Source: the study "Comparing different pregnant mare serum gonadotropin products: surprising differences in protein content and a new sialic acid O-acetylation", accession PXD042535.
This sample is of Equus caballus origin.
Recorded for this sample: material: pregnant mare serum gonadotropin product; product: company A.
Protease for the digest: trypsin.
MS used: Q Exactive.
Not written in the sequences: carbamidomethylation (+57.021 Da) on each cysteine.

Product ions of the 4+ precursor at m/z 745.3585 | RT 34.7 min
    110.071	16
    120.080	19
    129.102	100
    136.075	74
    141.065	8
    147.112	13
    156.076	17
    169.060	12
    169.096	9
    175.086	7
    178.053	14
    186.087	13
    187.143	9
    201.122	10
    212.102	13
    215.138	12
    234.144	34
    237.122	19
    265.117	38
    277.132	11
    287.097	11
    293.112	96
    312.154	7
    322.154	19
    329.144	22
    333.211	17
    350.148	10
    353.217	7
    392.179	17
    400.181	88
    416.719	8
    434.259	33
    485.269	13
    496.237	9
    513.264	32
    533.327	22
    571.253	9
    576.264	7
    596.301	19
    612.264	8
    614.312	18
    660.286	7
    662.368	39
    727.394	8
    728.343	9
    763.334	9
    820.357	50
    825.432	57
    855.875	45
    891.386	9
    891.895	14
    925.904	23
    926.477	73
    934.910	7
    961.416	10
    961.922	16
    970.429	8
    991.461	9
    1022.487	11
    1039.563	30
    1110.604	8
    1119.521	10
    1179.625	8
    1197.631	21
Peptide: YEVPHEHVQSFN(deam)GNAASALTYEVTVSK [90%]
PTMs: deamidation on N12
Formula: C132H196N34O45
Mass error: -1.5 ppm
Explained intensity: 71%
Source protein: Maltase-glucoamylase (MGAM, A0A3Q2LDB5)
Residues: 223-249
Species: Equus caballus
Neutral mass: 2977.405 Da
Residues whose order the peaks leave open: Y1-E2, P4-V8, S10-G13
Peak assignments:
* 110.071 = imm(H)
* 120.080 = imm(F)
* 129.102 = y(1)-H2O
* 136.075 = imm(Y)
* 147.112 = y(1)
* 186.087 = internal NA
* 187.143 = internal LT-CO
* 201.122 = internal VT
* 215.138 = internal LT
* 234.144 = y(2)
* 265.117 = a(2)
* 287.097 = internal N(deam)GN
* 293.112 = b(2)
* 333.211 = y(3)
* 392.179 = b(3)
* 434.259 = y(4)
* 496.237 = b(8)(2+)
* 533.327 = y(5)
* 662.368 = y(6)
* 728.343 = internal PHEHVQ
* 763.334 = b(13)(2+)
* 820.357 = b(14)(2+)
* 825.432 = y(7)
* 855.875 = b(15)(2+)
* 891.386 = b(16)(2+)
* 891.895 = b(16)(2+) iso1
* 925.904 = b(17)-H2O(2+)
* 926.477 = y(8)
* 934.910 = b(17)(2+)
* 961.416 = b(18)-H2O(2+)
* 961.922 = b(18)-NH3(2+)
* 970.429 = b(18)(2+)
* 991.461 = b(8)
* 1039.563 = y(9)
* 1110.604 = y(10)
* 1119.521 = b(9)
* 1179.625 = y(11)-H2O
* 1197.631 = y(11)